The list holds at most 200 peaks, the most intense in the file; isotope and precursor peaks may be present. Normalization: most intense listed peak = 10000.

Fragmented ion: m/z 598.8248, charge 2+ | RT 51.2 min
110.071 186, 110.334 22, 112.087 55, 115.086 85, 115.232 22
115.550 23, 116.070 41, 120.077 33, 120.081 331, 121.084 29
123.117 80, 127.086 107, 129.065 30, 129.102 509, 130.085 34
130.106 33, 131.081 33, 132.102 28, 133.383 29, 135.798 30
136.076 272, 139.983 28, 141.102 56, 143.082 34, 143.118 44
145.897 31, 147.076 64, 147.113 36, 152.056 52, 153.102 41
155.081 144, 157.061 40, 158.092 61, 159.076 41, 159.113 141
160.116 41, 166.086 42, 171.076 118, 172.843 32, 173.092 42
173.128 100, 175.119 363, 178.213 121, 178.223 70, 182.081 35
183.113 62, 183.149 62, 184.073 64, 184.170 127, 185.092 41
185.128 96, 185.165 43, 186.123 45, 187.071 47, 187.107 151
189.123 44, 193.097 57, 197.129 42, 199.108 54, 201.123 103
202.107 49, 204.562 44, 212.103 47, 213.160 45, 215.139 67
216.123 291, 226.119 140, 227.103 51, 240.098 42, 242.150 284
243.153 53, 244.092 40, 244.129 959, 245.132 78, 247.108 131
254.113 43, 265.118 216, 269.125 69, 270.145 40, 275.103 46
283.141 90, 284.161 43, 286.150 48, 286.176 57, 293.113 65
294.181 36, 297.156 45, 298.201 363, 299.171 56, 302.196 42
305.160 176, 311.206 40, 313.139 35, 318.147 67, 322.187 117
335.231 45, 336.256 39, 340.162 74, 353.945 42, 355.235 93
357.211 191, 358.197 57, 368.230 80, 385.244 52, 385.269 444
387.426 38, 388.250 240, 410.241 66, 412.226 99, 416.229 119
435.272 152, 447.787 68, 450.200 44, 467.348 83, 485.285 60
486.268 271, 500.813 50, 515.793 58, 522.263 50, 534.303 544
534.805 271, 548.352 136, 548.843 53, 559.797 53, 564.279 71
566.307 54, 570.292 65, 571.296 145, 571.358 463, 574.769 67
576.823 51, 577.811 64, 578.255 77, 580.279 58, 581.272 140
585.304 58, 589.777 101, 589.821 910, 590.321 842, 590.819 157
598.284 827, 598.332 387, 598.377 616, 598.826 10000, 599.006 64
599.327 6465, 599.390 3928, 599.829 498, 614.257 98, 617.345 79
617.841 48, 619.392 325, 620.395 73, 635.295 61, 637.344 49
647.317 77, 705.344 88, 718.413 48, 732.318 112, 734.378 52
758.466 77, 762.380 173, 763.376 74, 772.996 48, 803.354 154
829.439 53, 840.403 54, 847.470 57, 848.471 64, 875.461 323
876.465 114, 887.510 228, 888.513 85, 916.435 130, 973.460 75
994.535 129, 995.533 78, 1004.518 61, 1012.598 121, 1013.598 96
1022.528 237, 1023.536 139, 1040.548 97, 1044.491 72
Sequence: EYERAIIFR (prob. 99%)
Modifications: none | Formula: C55H85N15O15 | Calculated mass: 1195.6350 Da | Protein match: Stomatin (STOM, P27105) | Position in protein: 59-67 | Organism: Homo sapiens
Fragment annotation: R-NH3 immonium = 112.087, F immonium = 120.081, F immonium isotope = 121.084, Y immonium = 136.076, y1-NH3 = 158.092, y1 = 175.119, a2 = 265.118, b2-H2O = 275.103, b2 = 293.113, y2-NH3 = 305.160, y2 = 322.187, y6 2+ = 388.250, y3 = 435.272, y8 2+ = 534.303, y8 2+ isotope = 534.805, y4 = 548.352, b4 = 578.255, prec-H2O 2+ = 589.821, prec-H2O 2+ isotope = 590.321, prec-H2O 2+ 2nd isotope = 590.819, prec 2+ = 598.826, prec 2+ isotope = 599.327, prec 2+ 2nd isotope = 599.829, y5 = 619.392, y5 isotope = 620.395, a6 = 734.378, y6-NH3 = 758.466, b6 = 762.380, a7 = 847.470, b7 = 875.461, b7 isotope = 876.465, y7-NH3 = 887.510, y7-NH3 isotope = 888.513, a8 = 994.535, a8 isotope = 995.533, b8-H2O = 1004.518, b8 = 1022.528, b8 isotope = 1023.536

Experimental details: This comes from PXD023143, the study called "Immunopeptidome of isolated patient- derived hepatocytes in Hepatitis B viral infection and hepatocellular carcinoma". Sample organism: Homo sapiens. Sample details: extract: HLA-I bound peptides (immunoprecipitation). The peptides were measured without protease digestion. Spectra were acquired by HCD fragmentation; the instrument was Orbitrap Fusion Lumos.